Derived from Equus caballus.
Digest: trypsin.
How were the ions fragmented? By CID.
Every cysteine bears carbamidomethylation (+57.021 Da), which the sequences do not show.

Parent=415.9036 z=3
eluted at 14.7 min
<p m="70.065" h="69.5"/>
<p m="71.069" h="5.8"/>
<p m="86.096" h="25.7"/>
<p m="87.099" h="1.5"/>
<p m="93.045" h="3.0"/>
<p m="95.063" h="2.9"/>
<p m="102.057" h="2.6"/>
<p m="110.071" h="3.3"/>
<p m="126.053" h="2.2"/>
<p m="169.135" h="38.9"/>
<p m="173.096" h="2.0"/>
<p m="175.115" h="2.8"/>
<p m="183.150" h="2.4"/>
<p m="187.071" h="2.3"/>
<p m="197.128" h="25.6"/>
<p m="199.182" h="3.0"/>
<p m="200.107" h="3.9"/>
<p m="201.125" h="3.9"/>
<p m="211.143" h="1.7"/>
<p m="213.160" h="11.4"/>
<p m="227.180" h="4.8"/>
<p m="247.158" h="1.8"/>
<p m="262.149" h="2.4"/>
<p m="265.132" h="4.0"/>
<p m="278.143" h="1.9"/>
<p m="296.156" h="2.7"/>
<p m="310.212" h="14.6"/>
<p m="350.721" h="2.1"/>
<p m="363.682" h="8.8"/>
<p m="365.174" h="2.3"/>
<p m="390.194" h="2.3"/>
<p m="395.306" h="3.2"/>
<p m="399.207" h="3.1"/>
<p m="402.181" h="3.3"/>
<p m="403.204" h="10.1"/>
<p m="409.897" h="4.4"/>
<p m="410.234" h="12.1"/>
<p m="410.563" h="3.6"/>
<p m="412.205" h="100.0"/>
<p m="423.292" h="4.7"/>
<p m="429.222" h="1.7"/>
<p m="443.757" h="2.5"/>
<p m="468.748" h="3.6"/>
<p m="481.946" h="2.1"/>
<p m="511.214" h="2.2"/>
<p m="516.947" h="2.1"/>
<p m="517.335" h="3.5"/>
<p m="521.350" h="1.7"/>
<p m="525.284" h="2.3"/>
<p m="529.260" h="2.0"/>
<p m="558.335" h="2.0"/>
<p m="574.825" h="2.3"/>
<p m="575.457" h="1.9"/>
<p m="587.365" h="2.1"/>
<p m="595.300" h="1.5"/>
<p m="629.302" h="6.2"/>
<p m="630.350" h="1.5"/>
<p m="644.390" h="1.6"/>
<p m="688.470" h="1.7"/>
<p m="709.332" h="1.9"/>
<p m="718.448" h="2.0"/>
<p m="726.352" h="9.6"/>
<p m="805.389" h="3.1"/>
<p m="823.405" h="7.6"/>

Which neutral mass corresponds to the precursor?
Applying (m/z − 1.00728) × 3 yields 1244.689 Da.

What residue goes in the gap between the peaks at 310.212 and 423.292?
Here the gap is 113.080, a match for leucine or isoleucine (L/I) with its residue mass of 113.084.

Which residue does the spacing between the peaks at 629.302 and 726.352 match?
The gap is 97.050, which matches proline (P), residue mass 97.053.

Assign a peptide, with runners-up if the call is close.
PVLIPPTEHSR
Confidence in the match: 0.99

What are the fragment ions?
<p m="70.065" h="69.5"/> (immonium P)
<p m="71.069" h="5.8"/> (immonium P M+1)
<p m="86.096" h="25.7"/> (immonium L/I)
<p m="87.099" h="1.5"/> (immonium L/I M+1)
<p m="93.045" h="3.0"/> (?)
<p m="95.063" h="2.9"/> (?)
<p m="102.057" h="2.6"/> (?)
<p m="110.071" h="3.3"/> (immonium H)
<p m="126.053" h="2.2"/> (?)
<p m="169.135" h="38.9"/> (a2)
<p m="173.096" h="2.0"/> (?)
<p m="175.115" h="2.8"/> (?)
<p m="183.150" h="2.4"/> (int. IP-CO)
<p m="187.071" h="2.3"/> (?)
<p m="197.128" h="25.6"/> (b2)
<p m="199.182" h="3.0"/> (?)
<p m="200.107" h="3.9"/> (y3++)
<p m="201.125" h="3.9"/> (?)
<p m="211.143" h="1.7"/> (int. IP)
<p m="213.160" h="11.4"/> (int. VL)
<p m="227.180" h="4.8"/> (?)
<p m="247.158" h="1.8"/> (?)
<p m="262.149" h="2.4"/> (y2)
<p m="265.132" h="4.0"/> (?)
<p m="278.143" h="1.9"/> (?)
<p m="296.156" h="2.7"/> (?)
<p m="310.212" h="14.6"/> (b3)
<p m="350.721" h="2.1"/> (?)
<p m="363.682" h="8.8"/> (y6++)
<p m="365.174" h="2.3"/> (?)
<p m="390.194" h="2.3"/> (?)
<p m="395.306" h="3.2"/> (?)
<p m="399.207" h="3.1"/> (y3)
<p m="402.181" h="3.3"/> (?)
<p m="403.204" h="10.1"/> (y7-H2O++)
<p m="409.897" h="4.4"/> (precursor-H2O+++)
<p m="410.234" h="12.1"/> (precursor-NH3+++)
<p m="410.563" h="3.6"/> (?)
<p m="412.205" h="100.0"/> (y7++)
<p m="423.292" h="4.7"/> (b4)
<p m="429.222" h="1.7"/> (?)
<p m="443.757" h="2.5"/> (?)
<p m="468.748" h="3.6"/> (y8++)
<p m="481.946" h="2.1"/> (?)
<p m="511.214" h="2.2"/> (?)
<p m="516.947" h="2.1"/> (?)
<p m="517.335" h="3.5"/> (?)
<p m="521.350" h="1.7"/> (?)
<p m="525.284" h="2.3"/> (y9++)
<p m="529.260" h="2.0"/> (?)
<p m="558.335" h="2.0"/> (?)
<p m="574.825" h="2.3"/> (y10++)
<p m="575.457" h="1.9"/> (?)
<p m="587.365" h="2.1"/> (?)
<p m="595.300" h="1.5"/> (?)
<p m="629.302" h="6.2"/> (y5)
<p m="630.350" h="1.5"/> (?)
<p m="644.390" h="1.6"/> (?)
<p m="688.470" h="1.7"/> (?)
<p m="709.332" h="1.9"/> (y6-NH3)
<p m="718.448" h="2.0"/> (b7)
<p m="726.352" h="9.6"/> (y6)
<p m="805.389" h="3.1"/> (y7-H2O)
<p m="823.405" h="7.6"/> (y7)